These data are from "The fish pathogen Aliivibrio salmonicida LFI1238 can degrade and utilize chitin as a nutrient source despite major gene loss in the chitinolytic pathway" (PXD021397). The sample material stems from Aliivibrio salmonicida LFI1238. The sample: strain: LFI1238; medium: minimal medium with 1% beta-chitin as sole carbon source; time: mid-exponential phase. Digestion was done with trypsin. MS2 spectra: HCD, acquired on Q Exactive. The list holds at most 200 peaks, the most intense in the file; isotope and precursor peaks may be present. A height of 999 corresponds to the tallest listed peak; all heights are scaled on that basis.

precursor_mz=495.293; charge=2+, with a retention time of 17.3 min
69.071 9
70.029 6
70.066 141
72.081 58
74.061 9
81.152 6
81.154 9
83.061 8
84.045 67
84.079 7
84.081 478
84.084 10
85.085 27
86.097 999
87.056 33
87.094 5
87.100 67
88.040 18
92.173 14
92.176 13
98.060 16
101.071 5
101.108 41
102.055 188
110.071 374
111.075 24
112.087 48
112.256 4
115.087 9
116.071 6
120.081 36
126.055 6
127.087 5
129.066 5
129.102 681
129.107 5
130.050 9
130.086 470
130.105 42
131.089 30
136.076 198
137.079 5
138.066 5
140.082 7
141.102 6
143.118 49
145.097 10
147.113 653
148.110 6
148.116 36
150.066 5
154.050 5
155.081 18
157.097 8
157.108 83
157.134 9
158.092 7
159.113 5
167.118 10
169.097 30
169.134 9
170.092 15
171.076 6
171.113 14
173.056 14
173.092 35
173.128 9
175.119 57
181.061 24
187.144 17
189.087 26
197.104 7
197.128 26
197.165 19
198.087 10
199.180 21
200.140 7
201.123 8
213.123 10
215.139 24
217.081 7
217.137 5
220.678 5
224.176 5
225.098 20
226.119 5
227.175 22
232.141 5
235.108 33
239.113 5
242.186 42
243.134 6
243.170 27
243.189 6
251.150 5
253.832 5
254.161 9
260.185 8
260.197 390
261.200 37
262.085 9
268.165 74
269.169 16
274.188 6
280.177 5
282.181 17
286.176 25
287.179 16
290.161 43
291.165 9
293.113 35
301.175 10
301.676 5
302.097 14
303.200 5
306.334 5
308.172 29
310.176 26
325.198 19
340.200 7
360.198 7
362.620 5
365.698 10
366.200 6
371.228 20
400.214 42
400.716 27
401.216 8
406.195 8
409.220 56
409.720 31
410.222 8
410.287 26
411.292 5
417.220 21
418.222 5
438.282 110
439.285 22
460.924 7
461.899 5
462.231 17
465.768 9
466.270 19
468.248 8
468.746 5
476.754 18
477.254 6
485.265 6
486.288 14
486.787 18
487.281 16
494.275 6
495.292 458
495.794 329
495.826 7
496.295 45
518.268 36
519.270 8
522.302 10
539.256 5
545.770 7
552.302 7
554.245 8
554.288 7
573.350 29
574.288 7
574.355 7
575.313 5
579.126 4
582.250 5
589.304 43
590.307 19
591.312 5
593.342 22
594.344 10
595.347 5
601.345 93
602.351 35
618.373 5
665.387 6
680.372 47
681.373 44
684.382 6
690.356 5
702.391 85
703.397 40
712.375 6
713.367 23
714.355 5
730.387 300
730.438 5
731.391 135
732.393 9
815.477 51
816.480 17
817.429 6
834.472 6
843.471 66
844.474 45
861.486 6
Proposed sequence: RPAIYELK [0.99]
Modifications: none | Calculated monoisotopic mass: 988.5706 Da | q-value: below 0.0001 | Protein's organism: Aliivibrio salmonicida
Fragment matches: Imm-L/I (86.097) | y1-H2O (129.102) | y1 (147.113) | Imm-K-NH3 (84.081) | y1-NH3 (130.086) | parent^2 (495.292) | y2 (260.197) | parent^2+i (495.794) | b6 (730.387) | Imm-Y (136.076) | Imm-E (102.055) | Imm-P (70.066) | b6+i (731.391) | b4 (438.282) | b5 (601.345) | a6 (702.391) | Imm-L/I+i (87.100) | Imm-E-H2O (84.045) | b7 (843.471) | a7 (815.477) | Imm-R-NH3 (112.087) | parent^2+2i (496.295) | b7+i (844.474) | y2-H2O (242.186) | Imm-K (101.108) | a6+i (703.397) | y2+i (261.200) | y1+i (148.116) | b5+i (602.351) | int. YE (293.113) | int. PA (169.097) | y1-NH3+i (131.089) | a5 (573.350) | b3-NH3 (308.172) | Imm-K-NH3+i (85.085) | y2-NH3 (243.170) | a4 (410.287) | int. EL-CO (215.139) | b6-NH3 (713.367) | b4+i (439.285) | y3-H2O (371.228) | b3 (325.198) | int. PAI (282.181) | a7+i (816.480) | parent-H2O^2 (486.288) | b5^2 (301.175) | b6^2 (365.698) | b6+2i (732.393) | b2 (254.161) | int. IYE (406.195) | y4 (552.302) | a5+i (574.355) | y6-NH3^2 (360.198) | int. PAIYE (574.288) | int. PA-CO (141.102) | b6^2+i (366.200) | y2-H2O+i (243.189) | b6-H2O (712.375) | y5 (665.387) | int. EL (243.134) | Imm-Y+i (137.079) | b5^2+i (301.676) | a4+i (411.292)
Likely interfering peptide: GLHSAFTVR/2 at m/z 494.27, with b2 (171.113) | y1 (175.119) | y2 (274.188) | y4 (522.302) | y5 (593.342) | y6 (680.372) | b7 (714.355) | y7 (817.429)